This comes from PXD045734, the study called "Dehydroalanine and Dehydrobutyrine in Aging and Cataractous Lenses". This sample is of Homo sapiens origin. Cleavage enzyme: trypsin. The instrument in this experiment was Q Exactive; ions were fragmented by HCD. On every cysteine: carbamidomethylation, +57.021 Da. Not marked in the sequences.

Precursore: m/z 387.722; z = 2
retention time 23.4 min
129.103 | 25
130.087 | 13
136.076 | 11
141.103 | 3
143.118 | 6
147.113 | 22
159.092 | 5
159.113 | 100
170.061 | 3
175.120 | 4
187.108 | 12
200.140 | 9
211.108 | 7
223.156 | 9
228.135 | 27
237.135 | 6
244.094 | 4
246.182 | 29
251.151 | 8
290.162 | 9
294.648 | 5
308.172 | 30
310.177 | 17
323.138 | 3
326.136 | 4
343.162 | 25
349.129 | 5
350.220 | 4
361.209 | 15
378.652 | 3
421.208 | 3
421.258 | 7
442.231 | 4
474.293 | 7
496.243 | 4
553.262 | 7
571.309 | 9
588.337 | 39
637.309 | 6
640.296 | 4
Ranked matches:
1) SVNLDVK: 99%
Modified residues: none
Formula: C33H59N9O12
Backbone bonds with an ion: 5 of 6
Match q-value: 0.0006
Protein match: Alpha-crystallin B chain (CRYAB, P02511)
Position in protein: 76-82
Species: Homo sapiens
Precursor neutral mass: 773.429 Da
Stretches of unproven order: S1-V2
Assigned peaks:
129.103 | 25 y1-H2O
130.087 | 13 y1-NH3
136.076 | 11 n/a
141.103 | 3 n/a
143.118 | 6 n/a
147.113 | 22 y1
159.092 | 5 n/a
159.113 | 100 a2
170.061 | 3 n/a
175.120 | 4 n/a
187.108 | 12 b2
200.140 | 9 int(NL-CO)
211.108 | 7 n/a
223.156 | 9 n/a
228.135 | 27 int(NL)
237.135 | 6 n/a
244.094 | 4 n/a
246.182 | 29 y2
251.151 | 8 n/a
290.162 | 9 n/a
294.648 | 5 n/a
308.172 | 30 n/a
310.177 | 17 n/a
323.138 | 3 n/a
326.136 | 4 n/a
343.162 | 25 int(NLD)
349.129 | 5 n/a
350.220 | 4 n/a
361.209 | 15 y3
378.652 | 3 n/a
421.208 | 3 n/a
421.258 | 7 n/a
442.231 | 4 int(VNLD)
474.293 | 7 y4
496.243 | 4 n/a
553.262 | 7 n/a
571.309 | 9 y5-NH3
588.337 | 39 y5
637.309 | 6 n/a
640.296 | 4 n/a